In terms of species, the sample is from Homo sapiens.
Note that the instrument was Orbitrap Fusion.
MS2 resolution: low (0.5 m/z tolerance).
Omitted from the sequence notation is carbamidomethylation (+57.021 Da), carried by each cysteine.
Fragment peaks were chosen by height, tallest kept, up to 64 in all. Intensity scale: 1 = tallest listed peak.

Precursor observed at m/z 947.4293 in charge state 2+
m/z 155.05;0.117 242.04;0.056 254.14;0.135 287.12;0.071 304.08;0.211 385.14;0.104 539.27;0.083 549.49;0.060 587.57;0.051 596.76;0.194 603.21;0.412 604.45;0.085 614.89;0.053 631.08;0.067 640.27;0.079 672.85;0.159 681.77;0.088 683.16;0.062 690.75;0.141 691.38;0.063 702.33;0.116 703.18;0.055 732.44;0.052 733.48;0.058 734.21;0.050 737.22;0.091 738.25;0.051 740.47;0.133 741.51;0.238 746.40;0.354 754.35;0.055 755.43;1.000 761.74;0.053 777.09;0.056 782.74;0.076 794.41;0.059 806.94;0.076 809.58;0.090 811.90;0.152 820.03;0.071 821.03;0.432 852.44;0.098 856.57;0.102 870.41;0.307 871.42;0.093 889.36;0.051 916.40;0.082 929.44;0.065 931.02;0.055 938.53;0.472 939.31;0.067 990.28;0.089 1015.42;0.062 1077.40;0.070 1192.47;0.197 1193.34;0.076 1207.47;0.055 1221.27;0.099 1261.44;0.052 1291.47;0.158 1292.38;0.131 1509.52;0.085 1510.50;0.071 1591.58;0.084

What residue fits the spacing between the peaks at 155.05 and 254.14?
For a gap of 99.09, the match is valine (V), with residue mass 99.07.

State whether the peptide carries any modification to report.
Yes, the peptide has a heavy SILAC label on R2 and a heavy SILAC label on K16.

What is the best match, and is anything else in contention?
{"HR(+10)PSDHSYSDSTEMVK(+8)": "firm, 99%"}

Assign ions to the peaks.
y1: 155.05
y2: 254.14
b2-NH3: 287.12
b2: 304.08
y3: 385.14
b9²⁺: 539.27
b10²⁺: 596.76
b5: 603.21
b11²⁺: 640.27
b12²⁺: 690.75
y6: 702.33
y6 iso1: 703.18
b6: 740.47
b13-H2O²⁺: 746.40
b13²⁺: 755.43
b14-H2O²⁺: 811.90
b14²⁺: 821.03
b15²⁺: 870.41
precursor-H2O²⁺: 938.53
b8: 990.28
b9: 1077.40
b10: 1192.47
b10 iso1: 1193.34
b11-H2O: 1261.44
y11: 1291.47
y11 iso1: 1292.38
b13: 1509.52
b13 iso1: 1510.50